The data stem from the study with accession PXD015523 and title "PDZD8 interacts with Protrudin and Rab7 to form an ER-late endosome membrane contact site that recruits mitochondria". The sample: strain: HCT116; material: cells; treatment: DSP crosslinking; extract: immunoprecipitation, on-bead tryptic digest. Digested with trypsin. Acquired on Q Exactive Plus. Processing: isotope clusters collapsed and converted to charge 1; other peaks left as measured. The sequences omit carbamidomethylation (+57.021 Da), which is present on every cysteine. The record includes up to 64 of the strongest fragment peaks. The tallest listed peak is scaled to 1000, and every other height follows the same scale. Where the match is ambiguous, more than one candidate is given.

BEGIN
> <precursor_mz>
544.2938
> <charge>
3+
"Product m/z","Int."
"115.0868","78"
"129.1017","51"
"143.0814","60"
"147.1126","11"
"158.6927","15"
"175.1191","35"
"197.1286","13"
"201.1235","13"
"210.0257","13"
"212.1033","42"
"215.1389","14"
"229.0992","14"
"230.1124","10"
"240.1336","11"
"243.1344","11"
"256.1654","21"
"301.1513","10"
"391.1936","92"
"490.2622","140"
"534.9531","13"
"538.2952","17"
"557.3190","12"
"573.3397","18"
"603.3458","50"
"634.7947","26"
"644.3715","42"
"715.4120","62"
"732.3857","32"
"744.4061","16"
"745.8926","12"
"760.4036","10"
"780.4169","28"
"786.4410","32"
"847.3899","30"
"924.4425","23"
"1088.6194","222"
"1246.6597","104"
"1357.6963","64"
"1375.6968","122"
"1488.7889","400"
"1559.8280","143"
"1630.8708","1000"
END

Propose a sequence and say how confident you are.
AALEKKEEELVSER, very high

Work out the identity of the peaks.
115.0868 = a(2)+ | 143.0814 = b(2)+ | 175.1191 = y(1)+ | 215.1389 = int LE-CO | 243.1344 = int LE | 256.1654 = b(3)+ | 391.1936 = y(3)+ | 490.2622 = y(4)+ | 603.3458 = y(5)+ | 732.3857 = y(6)+ | 780.4169 = y(13)++ | 1246.6597 = y(10)+ | 1357.6963 = y(11)-H2O+ | 1375.6968 = y(11)+ | 1488.7889 = y(12)+ | 1559.8280 = y(13)+ | 1630.8708 = prec+

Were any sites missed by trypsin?
Missed after K5 and K6; count 2.

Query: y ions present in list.
y1, y3, y4, y5, y6, y10, y11, y12 and y13.